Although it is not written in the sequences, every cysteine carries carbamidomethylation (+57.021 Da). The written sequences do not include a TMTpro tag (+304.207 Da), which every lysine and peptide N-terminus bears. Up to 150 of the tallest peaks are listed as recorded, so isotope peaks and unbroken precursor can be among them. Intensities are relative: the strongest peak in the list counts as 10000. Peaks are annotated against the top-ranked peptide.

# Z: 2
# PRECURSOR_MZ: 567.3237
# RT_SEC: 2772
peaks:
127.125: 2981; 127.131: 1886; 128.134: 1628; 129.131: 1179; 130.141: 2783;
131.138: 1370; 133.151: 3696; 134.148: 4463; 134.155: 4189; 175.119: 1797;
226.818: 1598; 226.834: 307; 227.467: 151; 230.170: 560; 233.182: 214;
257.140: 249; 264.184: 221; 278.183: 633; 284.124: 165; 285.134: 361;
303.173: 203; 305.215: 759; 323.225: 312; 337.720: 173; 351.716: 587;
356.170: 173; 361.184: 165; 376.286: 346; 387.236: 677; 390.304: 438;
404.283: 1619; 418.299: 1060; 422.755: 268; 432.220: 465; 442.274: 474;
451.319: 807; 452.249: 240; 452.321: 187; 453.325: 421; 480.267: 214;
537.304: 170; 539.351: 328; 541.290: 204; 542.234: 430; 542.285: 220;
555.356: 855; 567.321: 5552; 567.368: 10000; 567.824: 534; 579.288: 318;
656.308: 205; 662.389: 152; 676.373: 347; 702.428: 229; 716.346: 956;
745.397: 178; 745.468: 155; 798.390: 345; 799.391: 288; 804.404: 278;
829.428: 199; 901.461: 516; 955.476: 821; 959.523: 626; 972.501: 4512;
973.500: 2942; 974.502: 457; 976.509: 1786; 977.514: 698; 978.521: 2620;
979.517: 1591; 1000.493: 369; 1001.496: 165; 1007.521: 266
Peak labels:
mz,ion
127.125,reporter
127.131,reporter
128.134,reporter
129.131,reporter
130.141,reporter
131.138,reporter
133.151,reporter
134.148,reporter
134.155,reporter
175.119,y1
305.215,cleaved tag
356.170,internal HFA
361.184,y3
387.236,b4^2+
390.304,a1
418.299,b1
422.755,b5^2+
432.220,y4
480.267,b6^2+
555.356,b2
567.321,p^2+
567.824,p^2+ isotope
579.288,y5
702.428,b3
716.346,y6
959.523,b6
Possible peptides:
1. LHFAADR (near certain, 99%)
Chemical formula: C45[13C]7H81N13[15N]2O13; Calculated monoisotopic mass: 1132.6314 Da; Backbone bonds with an ion: 6 of 6; Measured neutral mass: 1132.633 Da; Stretches of unproven order: none

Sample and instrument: Peptides were generated by digestion with trypsin. The experiment used Orbitrap Fusion Lumos as its mass spectrometer.